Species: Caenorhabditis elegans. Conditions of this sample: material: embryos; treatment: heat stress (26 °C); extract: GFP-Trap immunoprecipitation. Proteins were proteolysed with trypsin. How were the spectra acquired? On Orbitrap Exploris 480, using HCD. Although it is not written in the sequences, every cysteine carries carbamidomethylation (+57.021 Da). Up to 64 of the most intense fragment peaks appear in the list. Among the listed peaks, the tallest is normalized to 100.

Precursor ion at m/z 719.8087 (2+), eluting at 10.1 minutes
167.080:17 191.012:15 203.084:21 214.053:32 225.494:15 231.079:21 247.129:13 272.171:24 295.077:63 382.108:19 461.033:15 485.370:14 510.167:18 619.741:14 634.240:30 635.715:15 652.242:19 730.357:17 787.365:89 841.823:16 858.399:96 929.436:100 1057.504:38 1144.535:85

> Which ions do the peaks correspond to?
272.171 -> y(2), 730.357 -> y(7), 787.365 -> y(8), 858.399 -> y(9), 929.436 -> y(10), 1057.504 -> y(11), 1144.535 -> y(12), 295.077 -> b(2), 382.108 -> b(3), 510.167 -> b(4), 652.242 -> b(6), 231.079 -> b(2)-CH4SO, 634.240 -> b(6)-H2O

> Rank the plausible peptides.
M(ox)M(ox)SQAAGGSNEAPR
Match confidence: very strong, 99%

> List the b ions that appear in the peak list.
b2, b3, b4 and b6.

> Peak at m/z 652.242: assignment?
The peak at m/z 652.242 is the ion b(6), which here means the first 6 residues (MMSQAA), charge 1+.

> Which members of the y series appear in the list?
y2, y7, y8, y9, y10, y11 and y12.

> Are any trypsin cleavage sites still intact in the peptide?
Missed cleavages: none.